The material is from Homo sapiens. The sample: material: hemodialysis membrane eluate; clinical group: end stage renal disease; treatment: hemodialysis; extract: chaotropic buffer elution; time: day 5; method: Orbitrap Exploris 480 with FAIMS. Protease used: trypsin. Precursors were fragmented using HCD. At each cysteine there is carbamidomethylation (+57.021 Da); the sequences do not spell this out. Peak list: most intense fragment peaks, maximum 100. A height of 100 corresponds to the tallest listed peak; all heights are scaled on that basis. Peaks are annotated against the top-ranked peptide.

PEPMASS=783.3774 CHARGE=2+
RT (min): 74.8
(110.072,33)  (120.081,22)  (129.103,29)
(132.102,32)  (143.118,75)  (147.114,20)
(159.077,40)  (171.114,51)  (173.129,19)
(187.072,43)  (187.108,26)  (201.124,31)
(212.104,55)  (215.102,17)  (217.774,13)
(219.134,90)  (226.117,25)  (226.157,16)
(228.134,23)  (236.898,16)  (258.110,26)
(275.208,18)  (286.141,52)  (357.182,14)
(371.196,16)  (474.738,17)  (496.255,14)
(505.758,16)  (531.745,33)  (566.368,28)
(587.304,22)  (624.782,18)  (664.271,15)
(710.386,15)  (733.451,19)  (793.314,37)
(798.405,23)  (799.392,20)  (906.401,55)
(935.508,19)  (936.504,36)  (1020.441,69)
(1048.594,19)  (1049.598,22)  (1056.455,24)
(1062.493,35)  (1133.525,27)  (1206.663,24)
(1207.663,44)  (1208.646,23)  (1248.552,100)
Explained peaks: {"1248.552": "b11", "219.134": "y2", "1020.441": "b9", "906.401": "b8", "187.072": "b2", "159.077": "a2", "793.314": "b7", "110.072": "imm. H", "132.102": "y1", "201.124": "y2-H2O", "1133.525": "b10", "624.782": "b11++", "371.196": "int. QEL", "664.271": "b6"}
Best candidate: DAPDHQELNLDVSL - 0.99
Error: +2.1 ppm
Intensity explained: 38%
Cleavages seen: 9 of 13
Protein match: Complement C3 (C3, P01024)
Location: 1285-1298
Protein's organism: Homo sapiens
Observed mass: 1564.740 Da
Specificity: one end was not made by the enzyme